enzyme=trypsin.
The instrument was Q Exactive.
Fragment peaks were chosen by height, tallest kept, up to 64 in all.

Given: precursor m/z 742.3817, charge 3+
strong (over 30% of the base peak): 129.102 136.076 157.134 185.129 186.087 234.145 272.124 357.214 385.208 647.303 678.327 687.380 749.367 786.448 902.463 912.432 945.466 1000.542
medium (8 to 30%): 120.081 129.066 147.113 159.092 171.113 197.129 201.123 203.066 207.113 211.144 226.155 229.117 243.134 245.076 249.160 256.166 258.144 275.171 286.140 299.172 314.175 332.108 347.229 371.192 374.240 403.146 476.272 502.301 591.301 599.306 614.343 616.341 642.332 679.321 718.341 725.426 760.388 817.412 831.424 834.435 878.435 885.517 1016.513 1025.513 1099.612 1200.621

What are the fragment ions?
- 147.11: y1 +K
- 234.15: y2 +S
- 347.23: y3 +L
- 476.27: y4 +E
- 591.30: y5 +D
- 678.33: y6 +S
- 749.37: y7 +A
- 912.43: y8 +Y
- 1025.51: y9 +L
- 185.13: b2 +AL
- 256.17: b3 +A
- 902.46: b8
- 1200.62: b11 +LGQ
- 129.10: y1-18
- 314.18: b6-17^2+
- 157.13: a2
- 299.17: internal LGQ
- 332.11: internal SDE
- 403.15: internal ASDE
- 647.30: internal PKYEE
- 760.39: internal PKYEEL
- 136.08: imm. Y

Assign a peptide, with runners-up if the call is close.
* ALAPKYEELGQLYASDELSK - near certain
Another precursor seems to contribute: VGDIVDVVANGAVQK, charge 2, m/z 742.41; its peaks: b3 272.12, y2 275.17, y3 374.24, b4 385.21, y5 502.30, b6 599.31, y6 616.34, y7 687.38, y8 786.45, y9 885.52, y10 1000.54, y11 1099.61